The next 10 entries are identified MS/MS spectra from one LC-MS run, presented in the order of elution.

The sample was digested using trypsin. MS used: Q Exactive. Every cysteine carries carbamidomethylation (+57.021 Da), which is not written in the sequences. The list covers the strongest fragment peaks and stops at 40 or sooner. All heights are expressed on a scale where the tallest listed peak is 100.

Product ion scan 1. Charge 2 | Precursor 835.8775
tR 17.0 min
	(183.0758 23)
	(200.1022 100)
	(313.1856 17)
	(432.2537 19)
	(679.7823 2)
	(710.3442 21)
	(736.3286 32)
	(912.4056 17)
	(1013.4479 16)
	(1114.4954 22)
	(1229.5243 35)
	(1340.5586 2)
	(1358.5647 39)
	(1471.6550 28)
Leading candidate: AQIEDTTSDYDREK (0.99)
Elemental formula: C68H107N19O30; Measured neutral mass: 1669.740 Da; Order not shown by the fragments: A1-Q2, S8-D9, Y10-D11, R12-K14
Fragment matches: 183.0758 (b2-NH3), 200.1022 (b2), 313.1856 (b3), 432.2537 (y3), 679.7823 (y11 2+), 710.3442 (y5), 736.3286 (y12 2+), 912.4056 (y7), 1013.4479 (y8), 1114.4954 (y9), 1229.5243 (y10), 1340.5586 (y11-H2O), 1358.5647 (y11), 1471.6550 (y12)

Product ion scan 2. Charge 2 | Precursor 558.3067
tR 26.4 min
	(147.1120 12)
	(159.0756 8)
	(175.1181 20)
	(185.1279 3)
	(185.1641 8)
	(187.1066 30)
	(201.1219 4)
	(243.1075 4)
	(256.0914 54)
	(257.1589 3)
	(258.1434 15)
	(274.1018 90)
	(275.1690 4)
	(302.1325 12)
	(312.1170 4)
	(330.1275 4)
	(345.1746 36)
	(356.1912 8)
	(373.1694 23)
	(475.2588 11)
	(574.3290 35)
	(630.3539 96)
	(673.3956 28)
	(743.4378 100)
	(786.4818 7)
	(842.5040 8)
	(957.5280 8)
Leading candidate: ASDVLAGNLQK (0.99)
Elemental formula: C47H82N14O17; Measured neutral mass: 1114.599 Da; Order not shown by the fragments: A1-S2, A6-L9
Fragment matches: 147.1120 (y1), 159.0756 (b2), 185.1279 (LA internal), 243.1075 (AGN internal), 256.0914 (b3-H2O), 257.1589 (y2-H2O), 258.1434 (y2-NH3), 274.1018 (b3), 275.1690 (y2), 302.1325 (SDV internal), 345.1746 (a4), 356.1912 (NLQ internal), 373.1694 (b4), 630.3539 (y6), 743.4378 (y7), 842.5040 (y8), 957.5280 (y9)

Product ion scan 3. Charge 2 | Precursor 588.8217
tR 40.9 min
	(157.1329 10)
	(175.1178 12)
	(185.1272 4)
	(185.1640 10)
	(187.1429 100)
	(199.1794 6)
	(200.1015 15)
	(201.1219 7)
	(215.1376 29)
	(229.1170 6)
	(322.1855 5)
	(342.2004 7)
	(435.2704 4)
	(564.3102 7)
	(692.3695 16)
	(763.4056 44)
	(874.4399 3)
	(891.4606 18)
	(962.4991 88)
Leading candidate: TIAQAQEIFR (0.99)
Elemental formula: C52H85N15O16; Measured neutral mass: 1175.629 Da; Order not shown by the fragments: T1-I2
Fragment matches: 157.1329 (IA-CO internal), 175.1178 (y1), 185.1272 (IA internal), 187.1429 (a2), 200.1015 (AQ internal), 215.1376 (b2), 322.1855 (y2), 435.2704 (y3), 564.3102 (y4), 692.3695 (y5), 763.4056 (y6), 874.4399 (y7-NH3), 891.4606 (y7), 962.4991 (y8)

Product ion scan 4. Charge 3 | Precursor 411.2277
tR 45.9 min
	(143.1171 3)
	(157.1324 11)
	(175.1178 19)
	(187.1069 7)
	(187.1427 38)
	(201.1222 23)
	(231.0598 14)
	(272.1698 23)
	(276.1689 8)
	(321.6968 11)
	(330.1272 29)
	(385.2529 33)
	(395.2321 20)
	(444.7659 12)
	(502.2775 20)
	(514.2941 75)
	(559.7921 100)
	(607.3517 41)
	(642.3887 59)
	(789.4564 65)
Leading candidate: IDDVFKELPR (0.99)
Elemental formula: C56H90N14O17; Measured neutral mass: 1230.661 Da; Order not shown by the fragments: none
Fragment matches: 175.1178 (y1), 201.1222 (a2), 231.0598 (DD internal), 272.1698 (y2), 276.1689 (FK internal), 321.6968 (y5 2+), 330.1272 (DDV internal), 385.2529 (y3), 395.2321 (y6 2+), 444.7659 (y7 2+), 502.2775 (y8 2+), 514.2941 (y4), 559.7921 (y9 2+), 642.3887 (y5), 789.4564 (y6)

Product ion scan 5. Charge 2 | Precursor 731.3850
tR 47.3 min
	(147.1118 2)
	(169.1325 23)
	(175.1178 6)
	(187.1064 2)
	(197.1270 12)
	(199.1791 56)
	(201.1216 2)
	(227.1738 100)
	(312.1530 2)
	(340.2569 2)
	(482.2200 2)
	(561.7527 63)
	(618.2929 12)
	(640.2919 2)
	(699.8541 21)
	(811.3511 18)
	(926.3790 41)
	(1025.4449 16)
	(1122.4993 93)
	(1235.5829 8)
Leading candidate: LLLPVDGNSAGYDK (0.99)
Elemental formula: C65H104N16O22; Measured neutral mass: 1460.755 Da; Order not shown by the fragments: G7-N8, S9-A10, G11-D13
Fragment matches: 147.1118 (y1), 169.1325 (PV-CO internal), 197.1270 (PV internal), 199.1791 (a2), 227.1738 (b2), 312.1530 (PVD internal), 340.2569 (b3), 482.2200 (y4), 561.7527 (y11 2+), 618.2929 (y12 2+), 640.2919 (y6), 811.3511 (y8), 926.3790 (y9), 1025.4449 (y10), 1122.4993 (y11), 1235.5829 (y12)

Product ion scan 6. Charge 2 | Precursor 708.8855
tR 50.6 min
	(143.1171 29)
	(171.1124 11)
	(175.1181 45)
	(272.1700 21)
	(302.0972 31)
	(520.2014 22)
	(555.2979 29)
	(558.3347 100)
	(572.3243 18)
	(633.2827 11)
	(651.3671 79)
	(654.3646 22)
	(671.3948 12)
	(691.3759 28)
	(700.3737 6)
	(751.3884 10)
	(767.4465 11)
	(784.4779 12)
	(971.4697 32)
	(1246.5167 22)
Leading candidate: DADFALLVGSRPR (0.99)
Elemental formula: C62H101N19O19; Measured neutral mass: 1415.756 Da; Order not shown by the fragments: A2-D3, F4-A5, G9-R11
Fragment matches: 175.1181 (y1), 272.1700 (y2), 302.0972 (b3), 520.2014 (b5), 555.2979 (y5-NH3), 558.3347 (y10 2+), 572.3243 (y5), 633.2827 (b6), 651.3671 (y12 2+), 654.3646 (y6-NH3), 671.3948 (y6), 700.3737 (precursor-NH3 2+), 767.4465 (y7-NH3), 784.4779 (y7)

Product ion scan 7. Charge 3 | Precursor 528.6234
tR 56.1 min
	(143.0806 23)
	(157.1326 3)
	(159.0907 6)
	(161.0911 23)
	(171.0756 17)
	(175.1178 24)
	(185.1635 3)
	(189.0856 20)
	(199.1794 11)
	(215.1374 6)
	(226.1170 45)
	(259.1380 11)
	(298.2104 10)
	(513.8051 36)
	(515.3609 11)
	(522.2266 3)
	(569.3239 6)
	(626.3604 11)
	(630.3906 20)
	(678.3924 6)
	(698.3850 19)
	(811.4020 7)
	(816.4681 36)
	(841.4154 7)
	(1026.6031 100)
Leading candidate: STSGPQPLWDVLKR (0.99)
Elemental formula: C71H114N20O21; Measured neutral mass: 1582.848 Da; Order not shown by the fragments: S1-T2, S3-G4, P5-Q6, P7-L8, V11-K13
Fragment matches: 159.0907 (immonium W), 161.0911 (a2), 171.0756 (b2-H2O), 175.1178 (y1), 189.0856 (b2), 226.1170 (PQ internal), 513.8051 (y8 2+), 515.3609 (y4), 569.3239 (y9-NH3 2+), 626.3604 (y10 2+), 630.3906 (y5), 698.3850 (y12 2+), 816.4681 (y6), 1026.6031 (y8)

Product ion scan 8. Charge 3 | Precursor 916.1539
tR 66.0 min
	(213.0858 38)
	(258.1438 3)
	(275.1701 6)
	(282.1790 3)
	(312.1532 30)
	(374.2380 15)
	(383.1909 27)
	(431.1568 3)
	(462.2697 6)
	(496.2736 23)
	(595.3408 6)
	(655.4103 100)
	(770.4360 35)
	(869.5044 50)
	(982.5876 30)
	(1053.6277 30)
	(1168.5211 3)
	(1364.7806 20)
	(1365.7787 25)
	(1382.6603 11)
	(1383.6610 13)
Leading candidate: GIKYPM(+15.99)ADFEITPDVAIVDPALVQK (0.90)
Elemental formula: C126H200N28O38S; Measured neutral mass: 2745.440 Da; Order not shown by the fragments: G1-Y4, P5-E10, I11-T12, P13-V15, P20-L22, Q24-K25
Fragment matches: 213.0858 (PD internal), 258.1438 (y2-NH3), 275.1701 (y2), 282.1790 (b3-NH3), 312.1532 (PDV internal), 374.2380 (y3), 383.1909 (PDVA internal), 431.1568 (PM(+15.99)AD internal), 462.2697 (b4), 496.2736 (PDVAI internal), 595.3408 (PDVAIV internal), 655.4103 (y6), 770.4360 (y7), 869.5044 (y8), 982.5876 (y9), 1053.6277 (y10), 1168.5211 (b10), 1364.7806 (y13), 1365.7787 (y13 iso1), 1382.6603 (b12), 1383.6610 (b12 iso1)

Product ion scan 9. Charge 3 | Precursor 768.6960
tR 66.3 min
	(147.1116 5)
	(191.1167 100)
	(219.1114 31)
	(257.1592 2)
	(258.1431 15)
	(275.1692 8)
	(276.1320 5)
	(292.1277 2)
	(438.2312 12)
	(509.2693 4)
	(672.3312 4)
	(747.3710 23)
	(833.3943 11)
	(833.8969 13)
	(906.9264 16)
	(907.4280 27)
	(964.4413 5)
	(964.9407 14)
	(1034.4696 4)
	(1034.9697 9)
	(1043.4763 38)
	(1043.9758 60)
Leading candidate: AFGTDFGDFRLEFEYAYQK (0.99)
Elemental formula: C109H146N24O32; Measured neutral mass: 2303.066 Da; Order not shown by the fragments: A1-F2, G7-D8, F9-E14
Fragment matches: 147.1116 (y1), 191.1167 (a2), 219.1114 (b2), 257.1592 (y2-H2O), 258.1431 (y2-NH3), 275.1692 (y2), 276.1320 (b3), 292.1277 (YQ internal), 438.2312 (y3), 509.2693 (y4), 672.3312 (y5), 747.3710 (y11 2+), 833.3943 (y13 2+), 833.8969 (y13 2+ iso1), 906.9264 (y14 2+), 907.4280 (y14 2+ iso1), 964.4413 (y15 2+), 1034.4696 (y17-H2O 2+), 1034.9697 (y17-NH3 2+), 1043.4763 (y17 2+), 1043.9758 (y17 2+ iso1)

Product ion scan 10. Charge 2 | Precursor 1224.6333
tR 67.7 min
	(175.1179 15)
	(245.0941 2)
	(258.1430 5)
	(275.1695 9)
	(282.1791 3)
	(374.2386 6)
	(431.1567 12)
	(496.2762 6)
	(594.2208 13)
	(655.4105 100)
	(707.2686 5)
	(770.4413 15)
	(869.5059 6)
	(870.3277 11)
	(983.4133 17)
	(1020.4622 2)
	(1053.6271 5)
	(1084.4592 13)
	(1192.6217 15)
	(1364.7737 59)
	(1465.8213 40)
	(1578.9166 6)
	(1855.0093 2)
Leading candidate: YPM(+15.99)ADFEITPDVAIVDPALVQK (0.90)
Elemental formula: C112H174N24O35S; Measured neutral mass: 2447.252 Da; Order not shown by the fragments: Y1-D5, F6-E7, P10-V12, A13-I14, P17-L19, Q21-K22
Fragment matches: 245.0941 (PM(+15.99) internal), 258.1430 (y2-NH3), 275.1695 (y2), 282.1791 (PAL internal), 374.2386 (y3), 431.1567 (PM(+15.99)AD internal), 496.2762 (PDVAI internal), 594.2208 (b5), 655.4105 (y6), 707.2686 (PM(+15.99)ADFE internal), 770.4413 (y7), 869.5059 (y8), 870.3277 (b7), 983.4133 (b8), 1020.4622 (b9-CH4SO), 1053.6271 (y10), 1084.4592 (b9), 1192.6217 (precursor-CH4SO 2+), 1364.7737 (y13), 1465.8213 (y14), 1578.9166 (y15), 1855.0093 (y17)